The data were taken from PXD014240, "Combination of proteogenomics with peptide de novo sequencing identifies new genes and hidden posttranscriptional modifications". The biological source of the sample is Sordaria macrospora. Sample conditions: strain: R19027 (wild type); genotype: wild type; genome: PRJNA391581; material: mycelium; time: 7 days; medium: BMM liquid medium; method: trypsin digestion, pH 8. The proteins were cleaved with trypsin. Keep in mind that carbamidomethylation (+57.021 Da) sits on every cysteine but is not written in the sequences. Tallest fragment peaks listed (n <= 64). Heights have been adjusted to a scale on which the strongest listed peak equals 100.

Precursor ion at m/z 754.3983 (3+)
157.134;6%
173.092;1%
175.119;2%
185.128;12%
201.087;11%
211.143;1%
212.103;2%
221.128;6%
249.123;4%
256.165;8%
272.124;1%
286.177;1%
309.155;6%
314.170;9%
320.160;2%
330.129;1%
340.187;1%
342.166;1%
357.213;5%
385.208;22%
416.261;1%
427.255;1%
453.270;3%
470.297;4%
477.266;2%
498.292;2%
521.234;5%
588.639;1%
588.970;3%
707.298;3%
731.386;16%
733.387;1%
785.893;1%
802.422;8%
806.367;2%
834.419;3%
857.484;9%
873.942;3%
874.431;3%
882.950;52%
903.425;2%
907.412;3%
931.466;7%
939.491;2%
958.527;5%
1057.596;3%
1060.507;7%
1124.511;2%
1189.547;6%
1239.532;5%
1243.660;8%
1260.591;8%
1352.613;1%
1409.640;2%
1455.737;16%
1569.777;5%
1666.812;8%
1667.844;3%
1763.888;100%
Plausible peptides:
1) ALAEIPPNPDGEVTPSKEQLR, 0.99
Modifications: none | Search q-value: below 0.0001 | Organism: Sordaria macrospora | Measured neutral mass: 2260.173 Da | Order taken from the database: A1-L2, P9-D10, G11-E12, P15-E18, Q19-L20
What each peak is: [(1763.888, "y16"), (385.208, "b4"), (1455.737, "y13"), (185.128, "b2"), (201.087, "AE internal"), (857.484, "y7"), (314.170, "LAE internal"), (256.165, "b3"), (1243.660, "y11"), (157.134, "a2"), (309.155, "PPN internal"), (958.527, "y8"), (1569.777, "y14"), (357.213, "a4"), (521.234, "PPNPD internal"), (470.297, "a5"), (1057.596, "y9"), (873.942, "y16-NH3^2"), (498.292, "b5"), (175.119, "y1"), (212.103, "PN internal"), (416.261, "y3"), (211.143, "IP internal"), (427.255, "LAEI internal"), (340.187, "EIP internal"), (173.092, "AE-CO internal")]
Probably co-isolated: TFAEEEAPSGMLAR, 2+, precursor 754.85. Ions: b2 249.123, b3 320.160, y7 731.386, y8 802.422, y9 931.466, y10 1060.507, y11 1189.547, y12 1260.591